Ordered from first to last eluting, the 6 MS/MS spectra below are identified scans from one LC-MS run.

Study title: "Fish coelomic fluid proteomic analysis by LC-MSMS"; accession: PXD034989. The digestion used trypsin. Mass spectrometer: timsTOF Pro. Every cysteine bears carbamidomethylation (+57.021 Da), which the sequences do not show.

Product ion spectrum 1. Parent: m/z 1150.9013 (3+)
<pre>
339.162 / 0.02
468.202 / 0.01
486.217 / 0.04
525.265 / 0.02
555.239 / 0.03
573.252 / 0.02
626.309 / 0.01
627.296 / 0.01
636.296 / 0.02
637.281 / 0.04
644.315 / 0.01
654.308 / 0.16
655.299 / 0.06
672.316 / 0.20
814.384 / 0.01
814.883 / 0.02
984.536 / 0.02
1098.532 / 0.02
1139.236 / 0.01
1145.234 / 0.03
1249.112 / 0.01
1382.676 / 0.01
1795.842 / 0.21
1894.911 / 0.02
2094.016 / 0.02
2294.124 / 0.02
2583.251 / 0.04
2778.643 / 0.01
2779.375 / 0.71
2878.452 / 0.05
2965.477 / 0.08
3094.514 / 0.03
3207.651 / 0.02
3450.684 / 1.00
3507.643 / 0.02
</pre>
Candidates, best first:
1. ENLESVPVSTTVTQAVPAPTNLNFGGVGPDHM[Oxidation]R	90%
PTMs: oxidation on M32; Elemental formula: C148H236N42O51S; Calculated monoisotopic mass: 3449.6885 Da; Protein: Fibronectin (LOC106593628, A0ABM3D590)
Ions assigned:
<pre>
339.162 / 0.02 "b3-H2O"
468.202 / 0.01 "b4-H2O"
486.217 / 0.04 "b4"
525.265 / 0.02 "?"
555.239 / 0.03 "b5-H2O"
573.252 / 0.02 "b5"
626.309 / 0.01 "?"
627.296 / 0.01 "?"
636.296 / 0.02 "?"
637.281 / 0.04 "?"
644.315 / 0.01 "?"
654.308 / 0.16 "b6-H2O"
655.299 / 0.06 "b6-NH3"
672.316 / 0.20 "b6"
814.384 / 0.01 "y15(2+)"
814.883 / 0.02 "y15(2+)+i"
984.536 / 0.02 "?"
1098.532 / 0.02 "?"
1139.236 / 0.01 "?"
1145.234 / 0.03 "precursor-NH3(3+)"
1249.112 / 0.01 "?"
1382.676 / 0.01 "?"
1795.842 / 0.21 "y17"
1894.911 / 0.02 "y18"
2094.016 / 0.02 "y20"
2294.124 / 0.02 "y22"
2583.251 / 0.04 "y25"
2778.643 / 0.01 "?"
2779.375 / 0.71 "y27"
2878.452 / 0.05 "y28"
2965.477 / 0.08 "y29"
3094.514 / 0.03 "y30"
3207.651 / 0.02 "?"
3450.684 / 1.00 "precursor"
3507.643 / 0.02 "?"
</pre>

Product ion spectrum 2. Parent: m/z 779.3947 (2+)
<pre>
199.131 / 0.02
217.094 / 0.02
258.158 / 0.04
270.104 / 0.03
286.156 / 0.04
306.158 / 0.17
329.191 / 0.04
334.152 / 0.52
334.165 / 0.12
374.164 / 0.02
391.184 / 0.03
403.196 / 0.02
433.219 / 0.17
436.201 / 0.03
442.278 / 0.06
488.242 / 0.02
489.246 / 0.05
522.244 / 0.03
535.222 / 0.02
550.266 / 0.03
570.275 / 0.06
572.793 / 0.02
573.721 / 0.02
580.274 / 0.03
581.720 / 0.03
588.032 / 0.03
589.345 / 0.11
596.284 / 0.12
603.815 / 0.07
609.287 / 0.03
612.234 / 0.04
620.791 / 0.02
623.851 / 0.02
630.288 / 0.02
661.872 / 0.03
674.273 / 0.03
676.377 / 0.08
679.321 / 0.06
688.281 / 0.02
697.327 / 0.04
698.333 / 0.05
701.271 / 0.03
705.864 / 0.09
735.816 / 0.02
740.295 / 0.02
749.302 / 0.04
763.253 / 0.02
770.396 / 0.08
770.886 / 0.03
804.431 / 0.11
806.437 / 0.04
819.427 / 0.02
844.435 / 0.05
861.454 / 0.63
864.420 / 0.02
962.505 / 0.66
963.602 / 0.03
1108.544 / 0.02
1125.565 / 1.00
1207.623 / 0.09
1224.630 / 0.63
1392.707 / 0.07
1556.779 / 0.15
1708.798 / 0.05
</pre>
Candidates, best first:
1. FWVYTGQSFLGPR	99%
PTMs: none; Elemental formula: C76H104N18O18; Calculated monoisotopic mass: 1556.7776 Da
Ions assigned:
<pre>
199.131 / 0.02 "?"
217.094 / 0.02 "?"
258.158 / 0.04 "internal WV-CO"
270.104 / 0.03 "?"
286.156 / 0.04 "internal WV"
306.158 / 0.17 "a2"
329.191 / 0.04 "y3"
334.152 / 0.52 "b2"
334.165 / 0.12 "?"
374.164 / 0.02 "internal TGQS"
391.184 / 0.03 "?"
403.196 / 0.02 "?"
433.219 / 0.17 "b3"
436.201 / 0.03 "?"
442.278 / 0.06 "y4"
488.242 / 0.02 "?"
489.246 / 0.05 "?"
522.244 / 0.03 "?"
535.222 / 0.02 "?"
550.266 / 0.03 "internal WVYT"
570.275 / 0.06 "?"
572.793 / 0.02 "?"
573.721 / 0.02 "?"
580.274 / 0.03 "?"
581.720 / 0.03 "?"
588.032 / 0.03 "?"
589.345 / 0.11 "y5"
596.284 / 0.12 "b4"
603.815 / 0.07 "y11-H2O(2+)"
609.287 / 0.03 "?"
612.234 / 0.04 "?"
620.791 / 0.02 "?"
623.851 / 0.02 "?"
630.288 / 0.02 "?"
661.872 / 0.03 "?"
674.273 / 0.03 "?"
676.377 / 0.08 "y6"
679.321 / 0.06 "b5-H2O"
688.281 / 0.02 "?"
697.327 / 0.04 "b5"
698.333 / 0.05 "?"
701.271 / 0.03 "?"
705.864 / 0.09 "y12(2+)"
735.816 / 0.02 "?"
740.295 / 0.02 "?"
749.302 / 0.04 "?"
763.253 / 0.02 "?"
770.396 / 0.08 "precursor-H2O(2+)"
770.886 / 0.03 "precursor-NH3(2+)"
804.431 / 0.11 "y7"
806.437 / 0.04 "?"
819.427 / 0.02 "?"
844.435 / 0.05 "y8-NH3"
861.454 / 0.63 "y8"
864.420 / 0.02 "?"
962.505 / 0.66 "y9"
963.602 / 0.03 "?"
1108.544 / 0.02 "y10-NH3"
1125.565 / 1.00 "y10"
1207.623 / 0.09 "y11-NH3"
1224.630 / 0.63 "y11"
1392.707 / 0.07 "y12-H2O"
1556.779 / 0.15 "?"
1708.798 / 0.05 "?"
</pre>

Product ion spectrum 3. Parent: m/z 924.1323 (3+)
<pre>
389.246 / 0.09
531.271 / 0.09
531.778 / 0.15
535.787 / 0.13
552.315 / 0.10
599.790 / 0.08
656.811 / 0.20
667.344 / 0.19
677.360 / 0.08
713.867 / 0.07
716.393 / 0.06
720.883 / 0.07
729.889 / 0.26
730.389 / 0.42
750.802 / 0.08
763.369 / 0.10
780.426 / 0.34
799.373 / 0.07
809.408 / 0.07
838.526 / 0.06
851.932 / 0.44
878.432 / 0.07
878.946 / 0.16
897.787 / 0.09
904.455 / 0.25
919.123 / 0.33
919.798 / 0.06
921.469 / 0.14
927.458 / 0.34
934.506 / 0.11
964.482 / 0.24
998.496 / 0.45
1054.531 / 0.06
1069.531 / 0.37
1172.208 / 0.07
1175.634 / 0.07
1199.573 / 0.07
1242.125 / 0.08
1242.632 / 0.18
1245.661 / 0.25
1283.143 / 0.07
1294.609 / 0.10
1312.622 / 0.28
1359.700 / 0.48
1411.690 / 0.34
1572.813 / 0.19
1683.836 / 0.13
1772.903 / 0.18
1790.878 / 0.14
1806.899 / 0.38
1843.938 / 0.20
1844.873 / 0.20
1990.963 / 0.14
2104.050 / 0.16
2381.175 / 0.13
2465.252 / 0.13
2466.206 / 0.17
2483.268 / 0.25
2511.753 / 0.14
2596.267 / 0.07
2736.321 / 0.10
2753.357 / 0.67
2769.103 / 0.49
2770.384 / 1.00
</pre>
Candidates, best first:
1. TWPEHLSLPLANVNEAAM[Oxidation]LDYTLR	99%
PTMs: oxidation on M18; Elemental formula: C124H192N32O38S; Calculated monoisotopic mass: 2769.3796 Da
Ions assigned:
<pre>
389.246 / 0.09 "y3"
531.271 / 0.09 "b9(2+)"
531.778 / 0.15 "?"
535.787 / 0.13 "?"
552.315 / 0.10 "y4"
599.790 / 0.08 "y10(2+)"
656.811 / 0.20 "y11(2+)"
667.344 / 0.19 "y5"
677.360 / 0.08 "internal PEHLSL"
713.867 / 0.07 "?"
716.393 / 0.06 "?"
720.883 / 0.07 "b13-H2O(2+)"
729.889 / 0.26 "b13(2+)"
730.389 / 0.42 "b13(2+)+i"
750.802 / 0.08 "?"
763.369 / 0.10 "y13(2+)"
780.426 / 0.34 "y6"
799.373 / 0.07 "?"
809.408 / 0.07 "?"
838.526 / 0.06 "?"
851.932 / 0.44 "?"
878.432 / 0.07 "b16-NH3(2+)"
878.946 / 0.16 "?"
897.787 / 0.09 "?"
904.455 / 0.25 "?"
919.123 / 0.33 "?"
919.798 / 0.06 "?"
921.469 / 0.14 "?"
927.458 / 0.34 "y7"
934.506 / 0.11 "?"
964.482 / 0.24 "b8"
998.496 / 0.45 "y8"
1054.531 / 0.06 "?"
1069.531 / 0.37 "y9"
1172.208 / 0.07 "?"
1175.634 / 0.07 "?"
1199.573 / 0.07 "?"
1242.125 / 0.08 "y22(2+)"
1242.632 / 0.18 "y22(2+)+i"
1245.661 / 0.25 "b11"
1283.143 / 0.07 "?"
1294.609 / 0.10 "y11-H2O"
1312.622 / 0.28 "y11"
1359.700 / 0.48 "b12"
1411.690 / 0.34 "y12"
1572.813 / 0.19 "b14"
1683.836 / 0.13 "b15-H2O"
1772.903 / 0.18 "b16"
1790.878 / 0.14 "?"
1806.899 / 0.38 "y16"
1843.938 / 0.20 "b17"
1844.873 / 0.20 "?"
1990.963 / 0.14 "b18"
2104.050 / 0.16 "b19"
2381.175 / 0.13 "?"
2465.252 / 0.13 "y22-H2O"
2466.206 / 0.17 "?"
2483.268 / 0.25 "y22"
2511.753 / 0.14 "?"
2596.267 / 0.07 "b23"
2736.321 / 0.10 "?"
2753.357 / 0.67 "?"
2769.103 / 0.49 "?"
2770.384 / 1.00 "precursor"
</pre>

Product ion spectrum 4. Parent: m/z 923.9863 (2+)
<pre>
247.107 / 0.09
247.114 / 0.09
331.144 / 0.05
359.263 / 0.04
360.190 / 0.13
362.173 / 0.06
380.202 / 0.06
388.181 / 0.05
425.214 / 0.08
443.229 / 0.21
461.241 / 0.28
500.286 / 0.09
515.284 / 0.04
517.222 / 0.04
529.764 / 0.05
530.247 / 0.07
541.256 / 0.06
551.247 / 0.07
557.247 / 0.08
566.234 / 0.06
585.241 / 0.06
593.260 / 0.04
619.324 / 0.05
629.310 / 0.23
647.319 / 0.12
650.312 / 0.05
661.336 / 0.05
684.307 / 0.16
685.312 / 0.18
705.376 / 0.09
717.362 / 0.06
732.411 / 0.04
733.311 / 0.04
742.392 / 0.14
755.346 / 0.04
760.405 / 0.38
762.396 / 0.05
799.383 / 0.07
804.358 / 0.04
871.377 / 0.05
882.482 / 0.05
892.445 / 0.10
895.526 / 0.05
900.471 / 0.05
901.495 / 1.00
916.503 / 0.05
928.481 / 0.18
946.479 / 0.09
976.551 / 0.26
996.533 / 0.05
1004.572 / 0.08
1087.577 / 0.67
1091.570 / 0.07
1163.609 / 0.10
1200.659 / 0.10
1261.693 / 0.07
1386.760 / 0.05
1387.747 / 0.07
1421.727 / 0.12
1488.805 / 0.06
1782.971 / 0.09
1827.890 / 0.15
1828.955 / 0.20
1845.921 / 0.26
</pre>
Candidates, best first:
1. VM[Oxidation]LTWLWPVQDTITK	99%
PTMs: oxidation on M2; Elemental formula: C87H135N19O23S; Calculated monoisotopic mass: 1845.9699 Da; Protein: Receptor-type tyrosine-protein phosphatase F (LOC106569653, A0ABM3CV27)
Ions assigned:
<pre>
247.107 / 0.09 "?"
247.114 / 0.09 "b2"
331.144 / 0.05 "?"
359.263 / 0.04 "?"
360.190 / 0.13 "b3"
362.173 / 0.06 "internal M[Oxidation]LT"
380.202 / 0.06 "?"
388.181 / 0.05 "?"
425.214 / 0.08 "?"
443.229 / 0.21 "b4-H2O"
461.241 / 0.28 "b4"
500.286 / 0.09 "?"
515.284 / 0.04 "?"
517.222 / 0.04 "?"
529.764 / 0.05 "?"
530.247 / 0.07 "?"
541.256 / 0.06 "internal PVQDT"
551.247 / 0.07 "?"
557.247 / 0.08 "?"
566.234 / 0.06 "?"
585.241 / 0.06 "?"
593.260 / 0.04 "?"
619.324 / 0.05 "a5"
629.310 / 0.23 "b5-H2O"
647.319 / 0.12 "b5"
650.312 / 0.05 "?"
661.336 / 0.05 "?"
684.307 / 0.16 "?"
685.312 / 0.18 "?"
705.376 / 0.09 "y6"
717.362 / 0.06 "?"
732.411 / 0.04 "a6"
733.311 / 0.04 "?"
742.392 / 0.14 "b6-H2O"
755.346 / 0.04 "?"
760.405 / 0.38 "b6"
762.396 / 0.05 "?"
799.383 / 0.07 "?"
804.358 / 0.04 "?"
871.377 / 0.05 "?"
882.482 / 0.05 "b7-CH4SO"
892.445 / 0.10 "?"
895.526 / 0.05 "?"
900.471 / 0.05 "?"
901.495 / 1.00 "y8"
916.503 / 0.05 "?"
928.481 / 0.18 "b7-H2O"
946.479 / 0.09 "b7"
976.551 / 0.26 "?"
996.533 / 0.05 "?"
1004.572 / 0.08 "?"
1087.577 / 0.67 "y9"
1091.570 / 0.07 "?"
1163.609 / 0.10 "?"
1200.659 / 0.10 "y10"
1261.693 / 0.07 "?"
1386.760 / 0.05 "?"
1387.747 / 0.07 "?"
1421.727 / 0.12 "?"
1488.805 / 0.06 "?"
1782.971 / 0.09 "?"
1827.890 / 0.15 "?"
1828.955 / 0.20 "?"
1845.921 / 0.26 "?"
</pre>

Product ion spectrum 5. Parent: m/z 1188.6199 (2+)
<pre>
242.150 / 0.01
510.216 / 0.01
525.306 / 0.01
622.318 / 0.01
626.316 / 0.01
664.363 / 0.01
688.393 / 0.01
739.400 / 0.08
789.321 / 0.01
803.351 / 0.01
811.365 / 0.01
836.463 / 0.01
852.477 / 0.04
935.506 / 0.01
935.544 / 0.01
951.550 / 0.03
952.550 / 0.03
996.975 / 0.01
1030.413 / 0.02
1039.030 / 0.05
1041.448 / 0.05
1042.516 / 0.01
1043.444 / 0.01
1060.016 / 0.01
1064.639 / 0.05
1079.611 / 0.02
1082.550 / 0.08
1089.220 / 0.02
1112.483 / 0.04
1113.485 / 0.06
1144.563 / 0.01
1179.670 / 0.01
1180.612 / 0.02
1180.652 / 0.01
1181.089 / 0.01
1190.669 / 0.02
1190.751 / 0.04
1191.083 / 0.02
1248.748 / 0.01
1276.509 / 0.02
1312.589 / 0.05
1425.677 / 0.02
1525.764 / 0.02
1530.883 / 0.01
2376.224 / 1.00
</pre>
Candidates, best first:
1. VISPDNLLVITVATEDTDGFTR	90%
PTMs: none; Elemental formula: C104H170N26O37; Calculated monoisotopic mass: 2375.2220 Da; Protein: procollagen-lysine 5-dioxygenase (plod3, A0ABM3DFT5)
Ions assigned:
<pre>
242.150 / 0.01 "?"
510.216 / 0.01 "?"
525.306 / 0.01 "?"
622.318 / 0.01 "?"
626.316 / 0.01 "b6"
664.363 / 0.01 "?"
688.393 / 0.01 "?"
739.400 / 0.08 "b7"
789.321 / 0.01 "?"
803.351 / 0.01 "?"
811.365 / 0.01 "y7"
836.463 / 0.01 "?"
852.477 / 0.04 "b8"
935.506 / 0.01 "?"
935.544 / 0.01 "?"
951.550 / 0.03 "b9"
952.550 / 0.03 "?"
996.975 / 0.01 "?"
1030.413 / 0.02 "?"
1039.030 / 0.05 "y19(2+)"
1041.448 / 0.05 "y9"
1042.516 / 0.01 "?"
1043.444 / 0.01 "?"
1060.016 / 0.01 "?"
1064.639 / 0.05 "b10"
1079.611 / 0.02 "?"
1082.550 / 0.08 "y20(2+)"
1089.220 / 0.02 "?"
1112.483 / 0.04 "y10"
1113.485 / 0.06 "y10+i"
1144.563 / 0.01 "?"
1179.670 / 0.01 "?"
1180.612 / 0.02 "?"
1180.652 / 0.01 "?"
1181.089 / 0.01 "?"
1190.669 / 0.02 "?"
1190.751 / 0.04 "?"
1191.083 / 0.02 "?"
1248.748 / 0.01 "?"
1276.509 / 0.02 "?"
1312.589 / 0.05 "y12"
1425.677 / 0.02 "y13"
1525.764 / 0.02 "?"
1530.883 / 0.01 "?"
2376.224 / 1.00 "precursor"
</pre>

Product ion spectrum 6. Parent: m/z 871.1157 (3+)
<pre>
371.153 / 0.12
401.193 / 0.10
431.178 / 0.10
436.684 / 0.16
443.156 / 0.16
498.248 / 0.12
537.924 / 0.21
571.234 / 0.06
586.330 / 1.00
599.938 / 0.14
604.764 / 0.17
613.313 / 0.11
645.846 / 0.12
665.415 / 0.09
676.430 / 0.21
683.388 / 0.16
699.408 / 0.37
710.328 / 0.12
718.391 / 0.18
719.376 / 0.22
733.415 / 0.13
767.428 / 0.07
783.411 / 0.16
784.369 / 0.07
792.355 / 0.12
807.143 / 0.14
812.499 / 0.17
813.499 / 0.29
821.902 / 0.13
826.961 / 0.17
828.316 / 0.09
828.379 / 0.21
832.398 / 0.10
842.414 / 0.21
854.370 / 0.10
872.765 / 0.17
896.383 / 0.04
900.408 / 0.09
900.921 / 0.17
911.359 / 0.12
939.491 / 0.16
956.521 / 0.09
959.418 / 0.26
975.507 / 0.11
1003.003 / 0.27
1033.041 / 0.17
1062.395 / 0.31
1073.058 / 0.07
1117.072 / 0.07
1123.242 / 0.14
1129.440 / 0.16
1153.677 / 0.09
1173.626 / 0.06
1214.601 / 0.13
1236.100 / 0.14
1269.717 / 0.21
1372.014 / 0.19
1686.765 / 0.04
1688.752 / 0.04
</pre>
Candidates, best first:
1. TEFLSSYMPSTVDDIILIPGSLGR	90%
PTMs: none; Elemental formula: C117H187N27O38S; Calculated monoisotopic mass: 2610.3251 Da
Ions assigned:
<pre>
371.153 / 0.12 "?"
401.193 / 0.10 "?"
431.178 / 0.10 "internal TVDD"
436.684 / 0.16 "?"
443.156 / 0.16 "?"
498.248 / 0.12 "?"
537.924 / 0.21 "?"
571.234 / 0.06 "?"
586.330 / 1.00 "y6"
599.938 / 0.14 "?"
604.764 / 0.17 "?"
613.313 / 0.11 "?"
645.846 / 0.12 "?"
665.415 / 0.09 "?"
676.430 / 0.21 "?"
683.388 / 0.16 "?"
699.408 / 0.37 "y7"
710.328 / 0.12 "?"
718.391 / 0.18 "?"
719.376 / 0.22 "?"
733.415 / 0.13 "?"
767.428 / 0.07 "?"
783.411 / 0.16 "?"
784.369 / 0.07 "?"
792.355 / 0.12 "?"
807.143 / 0.14 "?"
812.499 / 0.17 "y8"
813.499 / 0.29 "?"
821.902 / 0.13 "?"
826.961 / 0.17 "y16(2+)"
828.316 / 0.09 "?"
828.379 / 0.21 "b7"
832.398 / 0.10 "?"
842.414 / 0.21 "?"
854.370 / 0.10 "?"
872.765 / 0.17 "?"
896.383 / 0.04 "?"
900.408 / 0.09 "?"
900.921 / 0.17 "?"
911.359 / 0.12 "?"
939.491 / 0.16 "?"
956.521 / 0.09 "?"
959.418 / 0.26 "b8"
975.507 / 0.11 "?"
1003.003 / 0.27 "?"
1033.041 / 0.17 "?"
1062.395 / 0.31 "?"
1073.058 / 0.07 "?"
1117.072 / 0.07 "?"
1123.242 / 0.14 "?"
1129.440 / 0.16 "?"
1153.677 / 0.09 "y11"
1173.626 / 0.06 "?"
1214.601 / 0.13 "?"
1236.100 / 0.14 "?"
1269.717 / 0.21 "?"
1372.014 / 0.19 "?"
1686.765 / 0.04 "b15"
1688.752 / 0.04 "?"
</pre>